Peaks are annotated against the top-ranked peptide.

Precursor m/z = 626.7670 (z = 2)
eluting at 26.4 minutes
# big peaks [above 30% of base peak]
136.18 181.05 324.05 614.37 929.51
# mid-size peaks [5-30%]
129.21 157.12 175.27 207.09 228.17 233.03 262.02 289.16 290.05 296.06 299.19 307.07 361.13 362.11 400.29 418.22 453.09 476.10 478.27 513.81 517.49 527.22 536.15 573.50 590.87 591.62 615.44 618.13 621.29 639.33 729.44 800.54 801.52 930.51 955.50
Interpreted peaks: {"175.27": "y1", "289.16": "y3", "418.22": "y4", "517.49": "y5", "614.37": "y6", "729.44": "y7", "800.54": "y8", "929.51": "y9", "324.05": "b2", "453.09": "b3", "639.33": "b5", "157.12": "y1-H2O", "400.29": "y4-H2O", "621.29": "b5-H2O", "296.06": "a2", "615.44": "y6 M+1", "801.52": "y8 M+1", "930.51": "y9 M+1"}
Peptide candidates:
1. YC[Carbamidomethyl]EADPVEGGR	0.99
Modifications: carbamidomethylation on C2
Molecular formula: C51H77N15O20S
Theoretical neutral mass: 1251.5190 Da
Share of listed intensity explained: 56%
Bond coverage: 8 of 10
Measured neutral mass: 1251.519 Da
Order taken from the database: Y1-C2

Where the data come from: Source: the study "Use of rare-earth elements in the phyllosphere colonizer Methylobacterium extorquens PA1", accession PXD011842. The sample comes from Methylorubrum extorquens PA1. The sample: strain: PA1; material: bacterial cells. The protein sample was treated with trypsin for digestion. The mass spectrometer used was Orbitrap Fusion, with HCD as the fragmentation method. Fragment masses are of low resolution, good to about 0.5 m/z.